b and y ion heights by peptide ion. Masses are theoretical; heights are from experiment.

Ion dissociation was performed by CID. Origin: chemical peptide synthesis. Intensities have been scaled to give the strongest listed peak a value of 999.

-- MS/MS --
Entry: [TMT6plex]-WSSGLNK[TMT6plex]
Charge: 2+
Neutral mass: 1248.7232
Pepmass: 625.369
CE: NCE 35
No.;Mass;rel_int;Ion
1;874.462;180;b6+
2;834.488;999;y6+
3;760.419;190;b5+
4;747.456;410;y5+
5;660.424;290;y4+
6;647.335;120;b4+
7;603.403;190;y3+
8;590.314;190;b3+
9;503.282;260;b2+
10;490.319;260;y2+
11;417.748;100;y6++
12;416.250;430;b1+
13;376.276;240;y1+

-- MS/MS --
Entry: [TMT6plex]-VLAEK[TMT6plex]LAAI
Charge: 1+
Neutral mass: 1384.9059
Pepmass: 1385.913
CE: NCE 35
No.;Mass;rel_int;Ion
1;1254.819;999;b8+
2;1183.781;949;b7+
3;1112.744;689;b6+
4;1057.682;140;y8+
5;999.660;549;b5+
6;944.598;70;y7+
7;873.561;50;y6+
8;744.518;90;y5+
9;642.402;60;b4+
10;513.360;30;b3+
11;442.323;20;b2+

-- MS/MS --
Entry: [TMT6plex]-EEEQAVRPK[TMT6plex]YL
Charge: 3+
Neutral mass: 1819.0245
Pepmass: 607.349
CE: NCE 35
No.;Mass;rel_int;Ion
1;1071.563;32;b7+
2;915.462;161;b6+
3;816.394;419;b5+
4;749.476;999;y4+
5;745.357;322;b4+
6;731.417;483;y10++
7;666.896;612;y9++
8;652.423;32;y3+
9;617.298;516;b3+
10;602.374;419;y8++
11;584.812;64;b8++
12;538.345;97;y7++
13;536.285;548;b7++
14;502.826;97;y6++
15;488.255;419;b2+
16;453.292;64;y5++
17;375.242;64;y4++
18;359.213;193;b1+
19;295.165;32;y2+

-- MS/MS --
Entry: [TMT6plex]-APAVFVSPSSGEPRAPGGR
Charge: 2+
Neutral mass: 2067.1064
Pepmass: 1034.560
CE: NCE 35
No.;Mass;rel_int;Ion
1;1894.002;89;b18+
2;1767.914;89;y18+
3;1682.906;125;b15+
4;1611.869;268;b14+
5;1599.824;18;y16+
6;1500.755;71;y15+
7;1358.715;999;b12+
8;1353.687;71;y14+
9;1254.619;107;y13+
10;1229.673;36;b11+
11;1172.651;54;b10+
12;1167.587;125;y12+
13;1085.619;36;b9+
14;998.587;196;b8+
15;983.502;89;y10+
16;947.505;178;b18++
17;918.994;36;b17++
18;901.534;321;b7+
19;896.470;54;y9+
20;890.483;18;b16++
21;884.460;571;y18++
22;841.957;36;b15++
23;839.448;36;y8+
24;814.502;285;b6+
25;806.438;71;b14++
26;800.416;18;y16++
27;715.434;285;b5+
28;710.406;785;y7+
29;677.347;18;y14++
30;568.366;232;b4+
31;469.297;107;b3+
32;457.252;89;y5+
33;386.215;107;y4+
34;301.207;71;b1+

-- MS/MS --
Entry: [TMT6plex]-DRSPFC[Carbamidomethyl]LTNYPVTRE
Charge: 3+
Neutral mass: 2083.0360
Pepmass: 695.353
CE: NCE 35
No.;Mass;rel_int;Ion
1;1496.720;48;y12+
2;1483.720;16;b10+
3;1320.657;48;b9+
4;1252.599;48;y10+
5;1206.614;16;b8+
6;1105.566;63;b7+
7;1092.568;95;y9+
8;992.482;16;b6+
9;979.484;349;y8+
10;968.999;48;b14++
11;890.948;143;b13++
12;878.437;412;y7+
13;870.430;460;y14++
14;840.424;476;b12++
15;832.451;111;b5+
16;792.380;48;y13++
17;790.890;143;b11++
18;764.394;333;y6+
19;748.864;48;y12++
20;742.364;888;b10++
21;685.383;254;b4+
22;660.832;714;b9++
23;626.803;159;y10++
24;603.811;602;b8++
25;601.330;999;y5+
26;588.330;127;b3+
27;553.287;254;b7++
28;546.788;32;y9++
29;504.278;79;y4+
30;501.298;32;b2+
31;496.745;333;b6++
32;416.729;95;b5++
33;405.209;79;y3+
34;345.197;270;b1+
35;343.195;16;b4++
36;304.162;32;y2+
37;301.169;63;y5++
38;294.669;95;b3++
39;251.153;48;b2++

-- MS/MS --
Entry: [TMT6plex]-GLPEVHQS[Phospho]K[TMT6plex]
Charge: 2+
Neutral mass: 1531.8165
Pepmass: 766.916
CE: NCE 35
No.;Mass;rel_int;Ion
1;1246.639;50;y8+
2;1157.555;70;b8+
3;1133.555;559;y7+
4;1036.503;430;y6+
5;990.557;310;b7+
6;907.460;300;y5+
7;862.498;480;b6+
8;808.392;250;y4+
9;725.440;699;b5+
10;671.333;130;y3+
11;626.371;729;b4+
12;623.823;80;y8++
13;579.281;280;b8++
14;567.281;200;y7++
15;543.274;140;y2+
16;518.755;220;y6++
17;497.328;80;b3+
18;495.782;40;b7++
19;454.234;20;y5++
20;431.753;20;b6++
21;400.276;999;b2+
22;376.276;919;y1+
23;287.192;230;b1+

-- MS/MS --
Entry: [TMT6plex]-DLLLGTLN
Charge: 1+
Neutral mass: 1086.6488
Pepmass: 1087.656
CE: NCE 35
No.;Mass;rel_int;Ion
1;955.603;999;b7+
2;842.518;729;b6+
3;743.466;60;y7+
4;741.471;330;b5+
5;684.449;619;b4+
6;630.382;20;y6+
7;571.365;509;b3+
8;517.298;30;y5+
9;458.281;270;b2+
10;345.197;190;b1+

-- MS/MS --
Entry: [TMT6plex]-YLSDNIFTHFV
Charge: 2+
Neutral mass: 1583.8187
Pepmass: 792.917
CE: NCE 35
No.;Mass;rel_int;Ion
1;1320.679;20;b9+
2;1192.600;20;y10+
3;1183.620;440;b8+
4;1082.572;290;b7+
5;1079.516;20;y9+
6;935.504;250;b6+
7;877.457;100;y7+
8;822.419;130;b5+
9;763.414;30;y6+
10;734.377;999;b10++
11;708.377;220;b4+
12;660.843;849;b9++
13;650.330;70;y5+
14;596.803;20;y10++
15;593.350;40;b3+
16;506.318;30;b2+
17;503.261;50;y4+
18;402.214;110;y3+
19;393.234;20;b1+
20;265.155;20;y2+